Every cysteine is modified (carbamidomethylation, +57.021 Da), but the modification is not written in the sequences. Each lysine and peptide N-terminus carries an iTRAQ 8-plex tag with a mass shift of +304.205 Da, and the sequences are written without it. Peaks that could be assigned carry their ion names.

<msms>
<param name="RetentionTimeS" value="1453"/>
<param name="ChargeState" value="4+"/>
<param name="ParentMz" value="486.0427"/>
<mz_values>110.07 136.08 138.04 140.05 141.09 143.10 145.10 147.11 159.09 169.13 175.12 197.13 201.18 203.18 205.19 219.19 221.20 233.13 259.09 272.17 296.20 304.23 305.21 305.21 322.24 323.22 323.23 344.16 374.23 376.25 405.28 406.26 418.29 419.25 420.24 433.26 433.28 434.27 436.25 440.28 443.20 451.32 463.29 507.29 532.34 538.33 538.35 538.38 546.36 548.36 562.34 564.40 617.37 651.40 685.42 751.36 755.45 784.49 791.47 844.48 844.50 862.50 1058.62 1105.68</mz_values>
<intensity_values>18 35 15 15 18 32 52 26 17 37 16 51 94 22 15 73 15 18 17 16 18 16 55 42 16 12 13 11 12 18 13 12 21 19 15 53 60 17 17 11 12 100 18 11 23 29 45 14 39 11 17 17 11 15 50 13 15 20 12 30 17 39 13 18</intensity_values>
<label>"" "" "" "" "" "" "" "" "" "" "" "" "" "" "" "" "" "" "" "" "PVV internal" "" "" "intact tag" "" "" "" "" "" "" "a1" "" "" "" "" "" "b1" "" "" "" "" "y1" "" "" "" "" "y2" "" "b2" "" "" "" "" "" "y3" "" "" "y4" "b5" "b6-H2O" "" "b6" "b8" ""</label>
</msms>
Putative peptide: QIASSAPVVVFSK (very high)
Formula: C75[13C]14H149N21[15N]2O24
Calculated monoisotopic mass: 1940.1556 Da
Precursor mass error: -7.2 ppm
Intensity explained: 29%
Backbone bonds with an ion: 9 of 12
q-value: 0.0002
Precursor neutral mass: 1940.142 Da
Order not shown by the fragments: A3-S5, P7-V8

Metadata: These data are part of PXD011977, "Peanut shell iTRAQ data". The material is from Arachis hypogaea. Experimental condition: run type: fraction series; material: shell; extract: high-pH reversed-phase peptide fraction; itraq channels: mixed treatment conditions. Protein digestion was performed with trypsin. Data were collected on TripleTOF 5600.